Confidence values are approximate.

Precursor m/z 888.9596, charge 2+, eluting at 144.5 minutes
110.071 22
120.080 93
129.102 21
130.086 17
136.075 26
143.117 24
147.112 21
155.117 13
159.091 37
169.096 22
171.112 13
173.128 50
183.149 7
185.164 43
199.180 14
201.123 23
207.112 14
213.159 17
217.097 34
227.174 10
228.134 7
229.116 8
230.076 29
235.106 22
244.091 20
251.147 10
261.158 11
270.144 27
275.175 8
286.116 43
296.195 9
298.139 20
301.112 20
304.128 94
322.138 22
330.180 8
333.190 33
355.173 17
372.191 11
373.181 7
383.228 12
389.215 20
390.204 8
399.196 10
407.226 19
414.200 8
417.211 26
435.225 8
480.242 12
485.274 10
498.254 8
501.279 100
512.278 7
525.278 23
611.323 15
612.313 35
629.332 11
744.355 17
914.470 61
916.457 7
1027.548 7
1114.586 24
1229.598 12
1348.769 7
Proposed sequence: not identified

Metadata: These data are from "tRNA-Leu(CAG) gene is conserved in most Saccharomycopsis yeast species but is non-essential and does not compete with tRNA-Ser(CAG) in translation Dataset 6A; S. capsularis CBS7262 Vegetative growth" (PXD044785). The analysed material came from Saccharomycopsis capsularis. Sample details: strain: CBS7262; material: cells; time: vegetative growth, 3 days; medium: YPD agar. Proteins were proteolysed with trypsin. Tandem mass spectra were obtained on Q Exactive by means of HCD fragmentation.